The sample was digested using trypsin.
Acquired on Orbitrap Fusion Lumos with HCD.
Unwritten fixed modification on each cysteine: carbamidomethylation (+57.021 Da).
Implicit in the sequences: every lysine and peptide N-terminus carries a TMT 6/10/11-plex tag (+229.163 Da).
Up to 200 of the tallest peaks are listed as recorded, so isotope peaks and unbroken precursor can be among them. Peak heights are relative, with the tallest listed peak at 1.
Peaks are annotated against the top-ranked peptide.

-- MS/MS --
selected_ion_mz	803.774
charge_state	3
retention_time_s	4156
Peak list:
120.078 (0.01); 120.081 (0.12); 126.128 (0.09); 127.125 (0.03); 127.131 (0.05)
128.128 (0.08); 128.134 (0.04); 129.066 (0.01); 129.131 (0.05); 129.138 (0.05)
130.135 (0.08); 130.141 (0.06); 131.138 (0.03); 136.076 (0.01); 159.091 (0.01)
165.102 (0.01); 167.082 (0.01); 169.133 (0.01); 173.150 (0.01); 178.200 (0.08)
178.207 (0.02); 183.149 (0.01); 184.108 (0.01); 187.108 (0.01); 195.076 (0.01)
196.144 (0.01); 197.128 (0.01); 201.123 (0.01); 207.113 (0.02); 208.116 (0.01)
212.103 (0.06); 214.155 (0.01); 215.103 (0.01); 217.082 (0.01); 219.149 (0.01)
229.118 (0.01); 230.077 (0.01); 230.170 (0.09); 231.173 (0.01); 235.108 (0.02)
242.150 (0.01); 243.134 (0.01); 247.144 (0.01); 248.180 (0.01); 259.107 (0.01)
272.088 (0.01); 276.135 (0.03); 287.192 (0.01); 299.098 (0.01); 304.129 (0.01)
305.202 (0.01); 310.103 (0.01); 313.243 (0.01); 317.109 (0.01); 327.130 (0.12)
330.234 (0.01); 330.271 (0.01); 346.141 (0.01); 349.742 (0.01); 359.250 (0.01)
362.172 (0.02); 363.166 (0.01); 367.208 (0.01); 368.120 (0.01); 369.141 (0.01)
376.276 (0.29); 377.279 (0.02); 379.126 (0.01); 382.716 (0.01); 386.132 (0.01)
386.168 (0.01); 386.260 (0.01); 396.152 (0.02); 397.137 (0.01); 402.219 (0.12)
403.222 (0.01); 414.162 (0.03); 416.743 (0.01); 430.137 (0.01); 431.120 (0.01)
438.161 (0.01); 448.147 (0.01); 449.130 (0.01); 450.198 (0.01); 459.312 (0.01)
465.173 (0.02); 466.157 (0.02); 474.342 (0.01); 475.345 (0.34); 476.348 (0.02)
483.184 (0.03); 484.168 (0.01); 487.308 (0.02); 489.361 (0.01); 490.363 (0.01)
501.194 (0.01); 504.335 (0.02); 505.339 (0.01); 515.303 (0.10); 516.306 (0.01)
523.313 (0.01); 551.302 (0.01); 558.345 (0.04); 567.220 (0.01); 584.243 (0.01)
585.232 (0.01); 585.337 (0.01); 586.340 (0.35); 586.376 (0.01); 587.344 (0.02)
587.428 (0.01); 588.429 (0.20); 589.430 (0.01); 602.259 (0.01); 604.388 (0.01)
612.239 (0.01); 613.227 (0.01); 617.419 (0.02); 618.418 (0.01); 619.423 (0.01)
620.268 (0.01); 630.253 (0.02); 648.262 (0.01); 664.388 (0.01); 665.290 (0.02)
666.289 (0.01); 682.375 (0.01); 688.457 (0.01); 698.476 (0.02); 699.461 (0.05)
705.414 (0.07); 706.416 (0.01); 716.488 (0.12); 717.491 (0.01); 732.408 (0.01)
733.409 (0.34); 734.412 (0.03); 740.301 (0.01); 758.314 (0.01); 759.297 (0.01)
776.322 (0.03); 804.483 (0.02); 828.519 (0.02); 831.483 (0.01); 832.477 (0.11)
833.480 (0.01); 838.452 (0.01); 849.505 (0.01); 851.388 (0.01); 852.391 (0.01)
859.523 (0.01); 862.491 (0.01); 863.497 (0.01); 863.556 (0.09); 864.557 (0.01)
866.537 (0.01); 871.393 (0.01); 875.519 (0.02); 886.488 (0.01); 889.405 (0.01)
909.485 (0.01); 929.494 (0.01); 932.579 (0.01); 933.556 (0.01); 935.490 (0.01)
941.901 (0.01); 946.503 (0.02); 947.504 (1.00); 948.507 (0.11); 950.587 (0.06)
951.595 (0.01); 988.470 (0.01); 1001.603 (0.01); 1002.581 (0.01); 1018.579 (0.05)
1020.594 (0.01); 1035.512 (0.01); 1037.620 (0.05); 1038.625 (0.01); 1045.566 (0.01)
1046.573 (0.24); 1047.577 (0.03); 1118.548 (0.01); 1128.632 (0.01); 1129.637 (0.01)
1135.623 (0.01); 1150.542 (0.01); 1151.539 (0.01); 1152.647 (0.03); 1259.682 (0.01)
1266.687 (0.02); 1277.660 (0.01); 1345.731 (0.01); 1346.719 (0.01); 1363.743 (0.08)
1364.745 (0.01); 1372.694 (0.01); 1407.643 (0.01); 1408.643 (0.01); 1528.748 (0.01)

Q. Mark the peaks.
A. 376.28 y1+ +K; 475.35 y2+ +V; 588.43 y3+ +I; 716.49 y4+ +Q; 863.56 y5+ +F; 950.59 y6+ +S; 1037.62 y7+ +S; 1152.65 y8+ +D; 1266.69 y9+ +N; 1363.74 y10+ +P; 682.38 y10++; 287.19 b1+ +G; 402.22 b2+ +D; 515.30 b3+ +L; 586.34 b4+ +A; 733.41 b5+ +F; 832.48 b6+ +V; 947.50 b7+ +D; 1046.57 b8+ +V; 1372.69 b11+ +PND; 359.25 y1-NH3+; 698.48 y4-H2O+; 699.46 y4-NH3+; 932.58 y6-H2O+; 933.56 y6-NH3+; 1020.59 y7-NH3+; 1135.62 y8-NH3+; 1345.73 y10-H2O+; 1346.72 y10-NH3+; 929.49 b7-H2O+; 1528.75 b13-H2O+; 487.31 a3+; 558.35 a4+; 705.41 a5+; 804.48 a6+; 1018.58 a8+; 169.13 int(VP-CO); 184.11 int(PN-CO); 187.11 int(VD-CO); 197.13 int(VP); 201.12 int(DL-CO); 207.11 int(SF-CO); 212.10 int(PN); 214.16 int(QI-CO); 215.10 int(VD); 219.15 int(FV-CO); 229.12 int(DL); 230.08 int(ND); 235.11 int(SF); 242.15 int(QI); 247.14 int(FV); 276.14 int(FQ); 299.10 int(NDS-H2O); 317.11 int(NDS); 327.13 int(PND); 362.17 int(FVD); 363.17 int(SFQ); 414.16 int(PNDS); 450.20 int(SSFQ); 501.19 int(PNDSS); 648.26 int(PNDSSF); 120.08 immonium F; 230.17 tag ion; 126.13 reporter ion; 127.13 reporter ion; 127.13 reporter ion; 128.13 reporter ion; 128.13 reporter ion; 129.13 reporter ion; 129.14 reporter ion; 130.14 reporter ion; 130.14 reporter ion; 131.14 reporter ion; 208.12 int(SF-CO) isotope; 231.17 tag ion isotope; 377.28 y1+ isotope; 403.22 b2+ isotope; 476.35 y2+ isotope; 516.31 b3+ isotope; 587.34 b4+ isotope; 589.43 y3+ isotope; 706.42 a5+ isotope; 717.49 y4+ isotope; 734.41 b5+ isotope; 833.48 b6+ isotope; 864.56 y5+ isotope; 948.51 b7+ isotope; 951.60 y6+ isotope; 1038.63 y7+ isotope; 1047.58 b8+ isotope; 1364.75 y10+ isotope

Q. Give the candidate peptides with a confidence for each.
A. GDLAFVDVPNDSSFQIVK
Estimated probability: 0.99
Could also be: none in contention

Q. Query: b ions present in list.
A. b1, b2, b3, b4, b5, b6, b7, b8 and b11.